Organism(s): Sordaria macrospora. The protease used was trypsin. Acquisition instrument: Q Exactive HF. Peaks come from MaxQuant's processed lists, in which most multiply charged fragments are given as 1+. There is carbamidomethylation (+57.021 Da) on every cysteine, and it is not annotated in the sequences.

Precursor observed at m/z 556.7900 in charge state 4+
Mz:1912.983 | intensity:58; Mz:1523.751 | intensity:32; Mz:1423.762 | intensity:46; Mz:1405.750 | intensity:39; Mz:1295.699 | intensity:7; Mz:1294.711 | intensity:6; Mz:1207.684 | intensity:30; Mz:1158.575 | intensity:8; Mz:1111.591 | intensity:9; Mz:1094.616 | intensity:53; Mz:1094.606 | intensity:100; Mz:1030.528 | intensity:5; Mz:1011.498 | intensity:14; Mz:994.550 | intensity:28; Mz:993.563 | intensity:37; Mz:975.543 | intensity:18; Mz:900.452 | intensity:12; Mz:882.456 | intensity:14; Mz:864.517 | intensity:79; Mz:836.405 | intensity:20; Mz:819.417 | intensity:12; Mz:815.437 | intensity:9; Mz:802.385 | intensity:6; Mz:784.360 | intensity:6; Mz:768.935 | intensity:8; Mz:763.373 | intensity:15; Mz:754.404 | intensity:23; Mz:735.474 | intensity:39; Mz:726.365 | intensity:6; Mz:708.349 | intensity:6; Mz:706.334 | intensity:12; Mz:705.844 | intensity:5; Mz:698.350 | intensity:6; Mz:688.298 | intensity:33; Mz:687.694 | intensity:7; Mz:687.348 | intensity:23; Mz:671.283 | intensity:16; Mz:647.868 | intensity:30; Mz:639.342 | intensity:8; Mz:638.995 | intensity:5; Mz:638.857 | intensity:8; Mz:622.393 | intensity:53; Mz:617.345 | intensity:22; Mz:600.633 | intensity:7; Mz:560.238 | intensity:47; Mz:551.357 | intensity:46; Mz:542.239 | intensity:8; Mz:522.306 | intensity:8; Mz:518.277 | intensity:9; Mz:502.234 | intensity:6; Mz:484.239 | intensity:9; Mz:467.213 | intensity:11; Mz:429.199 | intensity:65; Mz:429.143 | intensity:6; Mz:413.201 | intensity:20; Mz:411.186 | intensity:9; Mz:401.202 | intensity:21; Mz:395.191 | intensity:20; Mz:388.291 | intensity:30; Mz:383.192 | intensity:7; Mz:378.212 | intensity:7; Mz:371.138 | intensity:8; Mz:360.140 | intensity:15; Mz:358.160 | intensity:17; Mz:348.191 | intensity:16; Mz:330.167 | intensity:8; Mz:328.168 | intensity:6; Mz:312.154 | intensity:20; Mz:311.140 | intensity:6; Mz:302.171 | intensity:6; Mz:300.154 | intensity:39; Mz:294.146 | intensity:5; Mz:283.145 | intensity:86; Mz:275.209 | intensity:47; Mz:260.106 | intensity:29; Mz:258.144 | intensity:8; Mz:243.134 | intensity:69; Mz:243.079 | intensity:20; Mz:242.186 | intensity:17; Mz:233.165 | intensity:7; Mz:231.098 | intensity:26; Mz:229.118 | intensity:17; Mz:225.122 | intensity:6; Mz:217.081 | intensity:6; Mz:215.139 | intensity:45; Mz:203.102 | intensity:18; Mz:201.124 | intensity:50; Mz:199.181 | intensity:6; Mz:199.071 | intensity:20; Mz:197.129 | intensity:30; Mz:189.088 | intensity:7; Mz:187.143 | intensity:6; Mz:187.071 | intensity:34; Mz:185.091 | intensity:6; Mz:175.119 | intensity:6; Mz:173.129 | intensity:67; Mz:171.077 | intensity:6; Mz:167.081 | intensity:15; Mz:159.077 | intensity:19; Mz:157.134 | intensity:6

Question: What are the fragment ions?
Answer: 275.21 [y_2], 388.29 [y_3], 551.36 [y_4], 622.39 [y_5], 735.47 [y_6], 864.52 [y_7], 993.56 [y_8], 1094.61 [y_9], 1207.68 [y_10], 1294.71 [y_11], 647.87 [y_11++], 1423.76 [y_12], 768.94 [y_13++], 187.07 [b_2], 300.15 [b_3], 429.20 [b_4], 560.24 [b_5], 688.30 [b_6], 975.54 [y_8-H2O], 638.86 [y_11-H2O++], 639.34 [y_11-NH3++], 1405.75 [y_12-H2O], 411.19 [b_4-H2O], 784.36 [b_7-NH3], 1030.53 [b_18-H2O++], 159.08 [a_2], 401.20 [a_4], 173.13 [internal SL-CO], 187.14 [internal LT-CO], 189.09 [internal ES-CO], 197.13 [internal LT-H2O], 199.07 [internal ES-H2O], 201.12 [internal SL], 203.10 [internal TE-CO], 215.14 [internal LT], 217.08 [internal ES], 225.12 [internal LE-H2O], 229.12 [internal DL], 231.10 [internal TE], 242.19 [internal LK], 243.13 [internal LE], 260.11 [internal MQ], 302.17 [internal SLT], 312.15 [internal IES-H2O], 330.17 [internal IES], 348.19 [internal LAY], 358.16 [internal DLE], 360.14 [internal TEE], 502.23 [internal LEMQ]

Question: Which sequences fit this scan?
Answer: {"ADLEMQIESLTEELAYLKK": "99%"}

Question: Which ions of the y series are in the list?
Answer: y2, y3, y4, y5, y6, y7, y8, y9, y10, y11, y12 and y13.

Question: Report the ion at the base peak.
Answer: You are looking at y_9 at m/z 1094.606, which corresponds to the last 9 residues (TEELAYLKK), charge 1+.